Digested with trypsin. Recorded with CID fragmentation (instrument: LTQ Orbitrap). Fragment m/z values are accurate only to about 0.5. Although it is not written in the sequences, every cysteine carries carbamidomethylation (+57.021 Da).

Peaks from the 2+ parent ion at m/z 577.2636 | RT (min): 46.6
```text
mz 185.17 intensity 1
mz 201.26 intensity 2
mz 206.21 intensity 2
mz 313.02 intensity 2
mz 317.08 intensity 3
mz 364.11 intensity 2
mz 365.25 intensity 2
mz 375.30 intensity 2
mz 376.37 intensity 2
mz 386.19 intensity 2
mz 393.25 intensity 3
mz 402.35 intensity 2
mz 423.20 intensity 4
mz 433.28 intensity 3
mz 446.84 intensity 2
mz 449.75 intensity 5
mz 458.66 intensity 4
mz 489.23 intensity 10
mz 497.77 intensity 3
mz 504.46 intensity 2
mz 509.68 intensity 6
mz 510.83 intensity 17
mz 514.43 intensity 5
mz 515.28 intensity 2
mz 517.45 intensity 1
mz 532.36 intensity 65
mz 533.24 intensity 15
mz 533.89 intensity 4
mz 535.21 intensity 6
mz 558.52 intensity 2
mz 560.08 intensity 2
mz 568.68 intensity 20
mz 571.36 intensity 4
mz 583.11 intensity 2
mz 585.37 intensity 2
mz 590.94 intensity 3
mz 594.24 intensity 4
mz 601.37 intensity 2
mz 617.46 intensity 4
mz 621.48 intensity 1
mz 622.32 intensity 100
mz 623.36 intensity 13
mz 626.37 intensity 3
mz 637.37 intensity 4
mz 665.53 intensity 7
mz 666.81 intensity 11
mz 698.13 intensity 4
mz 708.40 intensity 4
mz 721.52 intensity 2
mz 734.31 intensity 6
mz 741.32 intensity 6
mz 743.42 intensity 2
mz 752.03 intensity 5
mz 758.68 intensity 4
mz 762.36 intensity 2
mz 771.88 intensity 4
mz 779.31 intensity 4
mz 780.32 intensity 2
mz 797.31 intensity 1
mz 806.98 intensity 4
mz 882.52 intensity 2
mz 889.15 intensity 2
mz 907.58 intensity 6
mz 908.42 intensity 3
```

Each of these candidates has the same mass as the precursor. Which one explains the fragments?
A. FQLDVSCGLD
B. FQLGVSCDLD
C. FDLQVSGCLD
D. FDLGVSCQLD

FDLGVSCQLD, listed as D.

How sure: 99%
Explained peaks:
b3: 376.37
b4: 433.28
b5-H2O: 514.43
b5-H2O 13C: 515.28
b5: 532.36
b5 13C: 533.24
y4: 535.21
b6-H2O: 601.37
y5: 622.32
y5 13C: 623.36
b7: 779.31
b7 13C: 780.32
b8: 907.58
b8 13C: 908.42